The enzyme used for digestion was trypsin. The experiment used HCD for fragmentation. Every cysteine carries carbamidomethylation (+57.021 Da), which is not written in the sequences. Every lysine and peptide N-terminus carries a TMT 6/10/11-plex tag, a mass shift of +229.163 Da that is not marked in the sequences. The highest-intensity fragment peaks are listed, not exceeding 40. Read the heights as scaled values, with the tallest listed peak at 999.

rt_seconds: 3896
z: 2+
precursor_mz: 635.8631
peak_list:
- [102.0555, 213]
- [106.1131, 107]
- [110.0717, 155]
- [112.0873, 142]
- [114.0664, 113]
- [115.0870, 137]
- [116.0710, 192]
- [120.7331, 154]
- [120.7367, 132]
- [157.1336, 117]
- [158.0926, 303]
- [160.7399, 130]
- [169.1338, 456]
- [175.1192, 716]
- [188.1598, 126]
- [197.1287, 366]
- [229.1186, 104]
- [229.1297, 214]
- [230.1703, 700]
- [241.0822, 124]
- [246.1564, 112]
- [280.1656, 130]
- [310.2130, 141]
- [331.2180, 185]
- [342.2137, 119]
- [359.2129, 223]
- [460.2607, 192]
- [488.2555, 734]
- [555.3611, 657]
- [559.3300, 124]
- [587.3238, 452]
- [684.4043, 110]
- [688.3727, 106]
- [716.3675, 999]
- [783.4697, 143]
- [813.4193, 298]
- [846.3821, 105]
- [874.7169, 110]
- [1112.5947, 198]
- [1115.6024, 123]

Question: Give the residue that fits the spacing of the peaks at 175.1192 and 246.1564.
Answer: Gap 71.0372: alanine (A), residue mass 71.0371.

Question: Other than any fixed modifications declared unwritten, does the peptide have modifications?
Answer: Modifications to report: none.

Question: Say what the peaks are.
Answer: 175.12 (y1 +R), 246.16 (y2 +A), 555.36 (y5 +PVL), 684.40 (y6 +E), 783.47 (y7 +V), 359.21 (b1 +E), 488.26 (b2 +E), 587.32 (b3 +V), 716.37 (b4 +E), 813.42 (b5 +P), 158.09 (y1-NH3), 229.13 (y2-NH3), 342.21 (y3-NH3), 331.22 (a1), 460.26 (a2), 559.33 (a3), 688.37 (a4), 169.13 (internal PV-CO), 197.13 (internal PV), 229.12 (internal EV), 310.21 (internal PVL), 102.06 (Imm-E), 112.09 (Imm-R-NH3), 230.17 (intact tag)

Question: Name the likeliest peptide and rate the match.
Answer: EEVEPVLAR
Assignment confidence: very high

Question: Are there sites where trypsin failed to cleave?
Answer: No missed sites.

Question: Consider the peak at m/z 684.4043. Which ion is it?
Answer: That peak, m/z 684.4043, is y6: the last 6 residues (EPVLAR), charge 1+.

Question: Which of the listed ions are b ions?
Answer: b1, b2, b3, b4 and b5.